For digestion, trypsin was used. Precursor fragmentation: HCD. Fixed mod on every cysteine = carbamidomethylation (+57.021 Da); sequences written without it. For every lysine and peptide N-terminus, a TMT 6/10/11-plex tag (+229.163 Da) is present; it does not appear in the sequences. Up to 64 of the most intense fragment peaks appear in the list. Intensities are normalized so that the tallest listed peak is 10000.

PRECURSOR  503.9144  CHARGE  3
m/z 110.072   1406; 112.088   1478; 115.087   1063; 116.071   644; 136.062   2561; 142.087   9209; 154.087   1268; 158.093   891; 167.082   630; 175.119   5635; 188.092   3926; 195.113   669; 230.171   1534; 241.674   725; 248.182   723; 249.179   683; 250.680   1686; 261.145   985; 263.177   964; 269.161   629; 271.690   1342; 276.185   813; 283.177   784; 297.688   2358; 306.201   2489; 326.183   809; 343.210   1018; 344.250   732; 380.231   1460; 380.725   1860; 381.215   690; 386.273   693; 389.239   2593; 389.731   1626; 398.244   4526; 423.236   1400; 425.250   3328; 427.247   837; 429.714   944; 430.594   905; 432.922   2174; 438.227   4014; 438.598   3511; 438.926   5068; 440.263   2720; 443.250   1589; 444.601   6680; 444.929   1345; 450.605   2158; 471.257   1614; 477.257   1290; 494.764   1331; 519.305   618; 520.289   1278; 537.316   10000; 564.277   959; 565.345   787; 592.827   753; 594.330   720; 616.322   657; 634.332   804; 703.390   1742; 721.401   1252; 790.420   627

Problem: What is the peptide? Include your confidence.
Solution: RRS[Phospho]PS[Phospho]PPPAR
Confidence in the match: confident, 99%
Competing matches: none in contention

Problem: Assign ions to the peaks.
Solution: 175.119 y1 | 343.210 y3 | 440.263 y4 | 537.316 y5 | 269.161 y5++ | 386.273 b1 | 271.690 b2++ | 158.093 y1-NH3 | 326.183 y3-NH3 | 423.236 y4-NH3 | 520.289 y5-NH3 | 703.390 y7-H3PO4 | 263.177 b2-NH3++ | 306.201 b3-H3PO4++ | 438.227 b5-H3PO4++ | 471.257 prec-H3PO4+++ | 112.088 R-NH3 immonium | 230.171 intact tag

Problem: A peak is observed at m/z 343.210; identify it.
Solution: m/z 343.210 corresponds to y3, i.e. the last 3 residues (PAR), charge 1+.

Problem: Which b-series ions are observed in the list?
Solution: b1 and b2.

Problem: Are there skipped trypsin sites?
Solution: Cleavage was missed after R1 and R2, for a total of 2.